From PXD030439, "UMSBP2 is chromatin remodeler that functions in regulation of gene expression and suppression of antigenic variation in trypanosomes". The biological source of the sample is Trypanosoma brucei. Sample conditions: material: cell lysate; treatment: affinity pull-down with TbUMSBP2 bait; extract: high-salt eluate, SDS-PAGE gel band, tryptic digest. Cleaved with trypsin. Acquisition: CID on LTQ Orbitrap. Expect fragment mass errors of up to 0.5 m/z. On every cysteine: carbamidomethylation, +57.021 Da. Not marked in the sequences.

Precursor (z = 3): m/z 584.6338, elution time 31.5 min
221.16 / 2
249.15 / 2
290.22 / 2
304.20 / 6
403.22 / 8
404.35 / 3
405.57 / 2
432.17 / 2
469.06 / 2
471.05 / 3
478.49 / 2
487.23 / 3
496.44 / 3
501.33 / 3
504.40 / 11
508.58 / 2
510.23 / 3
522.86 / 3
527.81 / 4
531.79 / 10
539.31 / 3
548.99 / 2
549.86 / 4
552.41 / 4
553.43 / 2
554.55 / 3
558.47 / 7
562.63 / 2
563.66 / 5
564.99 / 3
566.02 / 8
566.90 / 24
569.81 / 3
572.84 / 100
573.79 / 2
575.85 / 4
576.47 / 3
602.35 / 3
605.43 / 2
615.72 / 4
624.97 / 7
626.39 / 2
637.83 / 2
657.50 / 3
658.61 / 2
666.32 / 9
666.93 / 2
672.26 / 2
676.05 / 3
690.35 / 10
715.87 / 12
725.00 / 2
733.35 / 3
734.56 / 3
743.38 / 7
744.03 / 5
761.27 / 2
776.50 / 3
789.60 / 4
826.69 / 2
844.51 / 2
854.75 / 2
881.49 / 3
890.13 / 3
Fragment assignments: a2 at 221.16, b2 at 249.15, y2 at 304.20, y3 at 403.22, y3+i at 404.35, y4 at 504.40, y10^2 at 531.79, y5 at 605.43, b13-H2O^2 at 666.32, b6 at 690.35, b14-H2O^2 at 715.87, y7 at 733.35, b7 at 761.27
Matches: {"TFTQIVAEEGATTVER": "99%"}
Modified residues: none
Chemical formula: C75H122N20O28
Explained intensity: 22%
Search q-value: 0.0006
Order taken from the database: T1-F2, T3-V6, G10-A11, E15-R16